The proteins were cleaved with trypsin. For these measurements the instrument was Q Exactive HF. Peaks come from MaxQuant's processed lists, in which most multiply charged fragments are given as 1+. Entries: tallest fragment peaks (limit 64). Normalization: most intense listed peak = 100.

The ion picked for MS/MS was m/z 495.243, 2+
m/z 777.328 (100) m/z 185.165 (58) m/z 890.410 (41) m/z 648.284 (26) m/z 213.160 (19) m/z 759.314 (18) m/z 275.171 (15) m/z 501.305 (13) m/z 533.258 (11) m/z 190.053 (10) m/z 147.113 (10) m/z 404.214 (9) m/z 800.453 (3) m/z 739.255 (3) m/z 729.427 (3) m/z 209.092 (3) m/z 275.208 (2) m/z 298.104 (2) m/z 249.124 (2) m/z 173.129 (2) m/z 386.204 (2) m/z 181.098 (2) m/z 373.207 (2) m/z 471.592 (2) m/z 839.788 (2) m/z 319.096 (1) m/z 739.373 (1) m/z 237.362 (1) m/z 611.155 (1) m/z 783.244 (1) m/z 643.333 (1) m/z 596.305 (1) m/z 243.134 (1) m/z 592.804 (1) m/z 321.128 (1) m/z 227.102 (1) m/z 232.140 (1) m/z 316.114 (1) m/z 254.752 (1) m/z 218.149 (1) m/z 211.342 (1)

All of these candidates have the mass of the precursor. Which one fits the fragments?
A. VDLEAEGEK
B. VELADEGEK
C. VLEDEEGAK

It is C, VLEDEEGAK.

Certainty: 99%
Ions assigned: 147.113 -> y1 +K | 218.149 -> y2 +A | 275.171 -> y3 +G | 404.214 -> y4 +E | 533.258 -> y5 +E | 648.284 -> y6 +D | 777.328 -> y7 +E | 890.410 -> y8 +L | 213.160 -> b2 +VL | 386.204 -> y4-18 | 759.314 -> y7-18 | 185.165 -> a2 | 243.134 -> int LE | 298.104 -> int EEG-18 | 316.114 -> int EEG